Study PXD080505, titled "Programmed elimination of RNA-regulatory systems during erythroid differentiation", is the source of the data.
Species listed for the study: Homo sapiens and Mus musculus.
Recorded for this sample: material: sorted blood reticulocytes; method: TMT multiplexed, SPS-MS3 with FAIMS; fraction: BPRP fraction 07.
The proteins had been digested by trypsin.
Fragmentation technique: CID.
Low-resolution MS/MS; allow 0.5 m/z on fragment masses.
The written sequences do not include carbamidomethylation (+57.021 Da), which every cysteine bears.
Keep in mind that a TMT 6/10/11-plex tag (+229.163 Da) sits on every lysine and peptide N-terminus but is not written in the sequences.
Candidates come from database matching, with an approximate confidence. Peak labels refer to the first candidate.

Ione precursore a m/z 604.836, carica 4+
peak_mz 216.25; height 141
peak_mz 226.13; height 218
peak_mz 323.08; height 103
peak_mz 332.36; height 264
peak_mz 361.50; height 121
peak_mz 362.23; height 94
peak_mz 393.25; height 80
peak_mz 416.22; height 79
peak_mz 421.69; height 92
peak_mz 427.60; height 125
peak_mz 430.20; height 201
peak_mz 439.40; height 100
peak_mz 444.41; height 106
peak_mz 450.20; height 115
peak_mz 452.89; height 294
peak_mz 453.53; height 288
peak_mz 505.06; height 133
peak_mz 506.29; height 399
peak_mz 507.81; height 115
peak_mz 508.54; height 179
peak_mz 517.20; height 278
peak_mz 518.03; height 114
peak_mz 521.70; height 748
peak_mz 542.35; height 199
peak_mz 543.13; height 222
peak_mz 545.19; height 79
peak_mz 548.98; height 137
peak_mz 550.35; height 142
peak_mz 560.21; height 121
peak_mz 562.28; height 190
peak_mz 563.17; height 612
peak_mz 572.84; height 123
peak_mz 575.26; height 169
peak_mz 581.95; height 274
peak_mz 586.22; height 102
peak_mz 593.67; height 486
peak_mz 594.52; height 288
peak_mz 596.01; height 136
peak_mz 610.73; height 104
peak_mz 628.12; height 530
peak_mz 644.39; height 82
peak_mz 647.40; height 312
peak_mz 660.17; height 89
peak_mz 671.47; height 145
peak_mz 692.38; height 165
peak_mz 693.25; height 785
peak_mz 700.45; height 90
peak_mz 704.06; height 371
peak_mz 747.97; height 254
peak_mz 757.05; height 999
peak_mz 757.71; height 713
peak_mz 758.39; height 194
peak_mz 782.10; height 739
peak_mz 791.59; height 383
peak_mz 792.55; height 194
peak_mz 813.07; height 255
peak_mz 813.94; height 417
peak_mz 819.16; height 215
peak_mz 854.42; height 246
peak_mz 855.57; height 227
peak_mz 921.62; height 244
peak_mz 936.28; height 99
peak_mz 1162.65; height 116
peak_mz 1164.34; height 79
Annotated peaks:
- 393.25: b_1
- 416.22: y_4
- 450.20: b_2
- 506.29: y_9^2
- 545.19: y_5
- 562.28: y_10^2
- 628.12: y_11^2
- 644.39: y_6
- 647.40: b_9^2
- 692.38: y_12^2
- 704.06: b_10^2
- 757.05: y_13^2
- 782.10: b_11^2
- 791.59: b_5
- 792.55: b_5 iso1
- 813.94: y_14^2
- 854.42: y_8
- 1162.65: b_8
Top hit: YGVNQLEEMLRPLVEAGLR (0.99)
Calculated mass: 2415.3147 Da | Share of listed intensity explained: 35% | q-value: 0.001 | From protein: Delta-aminolevulinic acid dehydratase (Alad, P10518) | Position in protein: 56-74 | Taxon: Mus musculus | Residues whose order the peaks leave open: V3-Q5, P12-L13, A16-R19